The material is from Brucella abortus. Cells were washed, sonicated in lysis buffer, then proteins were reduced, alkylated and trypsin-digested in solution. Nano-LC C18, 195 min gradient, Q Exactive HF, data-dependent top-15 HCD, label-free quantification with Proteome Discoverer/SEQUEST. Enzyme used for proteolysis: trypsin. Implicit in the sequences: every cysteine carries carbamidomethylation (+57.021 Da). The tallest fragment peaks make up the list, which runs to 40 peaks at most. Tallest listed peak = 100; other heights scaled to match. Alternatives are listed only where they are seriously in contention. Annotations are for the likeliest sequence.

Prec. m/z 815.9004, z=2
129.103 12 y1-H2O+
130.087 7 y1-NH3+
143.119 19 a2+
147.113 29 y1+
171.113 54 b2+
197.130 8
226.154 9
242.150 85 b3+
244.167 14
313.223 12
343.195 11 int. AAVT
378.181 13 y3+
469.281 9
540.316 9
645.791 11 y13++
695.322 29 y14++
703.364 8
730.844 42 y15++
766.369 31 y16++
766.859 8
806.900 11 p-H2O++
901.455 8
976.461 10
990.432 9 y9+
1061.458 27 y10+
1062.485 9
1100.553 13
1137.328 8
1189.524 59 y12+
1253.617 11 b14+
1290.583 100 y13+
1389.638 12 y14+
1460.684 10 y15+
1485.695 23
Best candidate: VAAVTGAASGIGFECAK, carrying a sodium ion in place of a proton (+21.982 Da) at an undetermined site
Assignment confidence: 90%
Runners-up: -
Precursor neutral mass: 1629.786 Da